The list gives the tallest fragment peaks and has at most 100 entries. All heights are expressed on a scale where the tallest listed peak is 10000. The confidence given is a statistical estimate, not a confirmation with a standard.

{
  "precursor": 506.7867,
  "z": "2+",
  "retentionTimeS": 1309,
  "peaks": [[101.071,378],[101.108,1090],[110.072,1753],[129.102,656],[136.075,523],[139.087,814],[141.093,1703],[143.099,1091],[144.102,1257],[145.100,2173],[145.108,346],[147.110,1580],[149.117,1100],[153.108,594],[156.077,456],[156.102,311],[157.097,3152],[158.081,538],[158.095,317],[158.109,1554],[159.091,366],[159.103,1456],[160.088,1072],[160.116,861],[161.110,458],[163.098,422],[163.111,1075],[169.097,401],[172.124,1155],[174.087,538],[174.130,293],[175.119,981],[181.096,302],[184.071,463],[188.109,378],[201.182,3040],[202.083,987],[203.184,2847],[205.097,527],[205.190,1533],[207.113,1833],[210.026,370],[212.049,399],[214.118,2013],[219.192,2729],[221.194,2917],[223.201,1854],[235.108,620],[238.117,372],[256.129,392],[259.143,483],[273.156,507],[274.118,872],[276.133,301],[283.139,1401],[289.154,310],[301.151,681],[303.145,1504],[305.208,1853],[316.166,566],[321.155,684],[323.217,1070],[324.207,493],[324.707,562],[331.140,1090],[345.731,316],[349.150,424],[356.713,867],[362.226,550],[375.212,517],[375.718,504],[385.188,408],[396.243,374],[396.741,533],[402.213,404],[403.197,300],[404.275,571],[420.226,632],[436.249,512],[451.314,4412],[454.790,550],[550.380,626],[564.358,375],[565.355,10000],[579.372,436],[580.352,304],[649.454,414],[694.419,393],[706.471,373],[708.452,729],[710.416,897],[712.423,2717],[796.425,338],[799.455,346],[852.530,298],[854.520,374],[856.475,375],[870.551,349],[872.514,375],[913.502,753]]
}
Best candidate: VGGSFGGK[iTRAQ8plex]
Probability: 99%
Alternatives: none
Elemental formula: C38[13C]7H73N12[15N]O13 | Precursor mass error: -6.7 ppm | Explained intensity: 33% | Backbone bonds with an ion: 6 of 7 | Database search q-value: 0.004 | Taxon: Penaeus vannamei | Order not shown by the fragments: none
Assignments:
- 565.355: y3
- 451.314: y1
- 157.097: b2
- 712.423: y4
- 214.118: b3
- 305.208: tag ion
- 283.139: b4-H2O
- 202.083: int(GGS)
- 356.713: y4^2
- 139.087: b2-H2O
- 913.502: y7
- 301.151: b4
- 129.102: a2
- 420.226: y6-NH3^2
- 273.156: a4
- 184.071: int(GGS-H2O)
- 349.150: int(GGSF)
- 856.475: y6
- 799.455: y5

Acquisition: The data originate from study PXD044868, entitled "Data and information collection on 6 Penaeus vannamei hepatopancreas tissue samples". Sample source (organism): Penaeus vannamei. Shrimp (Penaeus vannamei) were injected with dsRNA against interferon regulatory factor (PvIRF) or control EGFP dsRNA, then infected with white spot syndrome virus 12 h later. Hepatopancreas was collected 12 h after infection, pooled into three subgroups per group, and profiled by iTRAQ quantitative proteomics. Proteolytic enzyme: trypsin. Mass spectrometer: Q Exactive HF.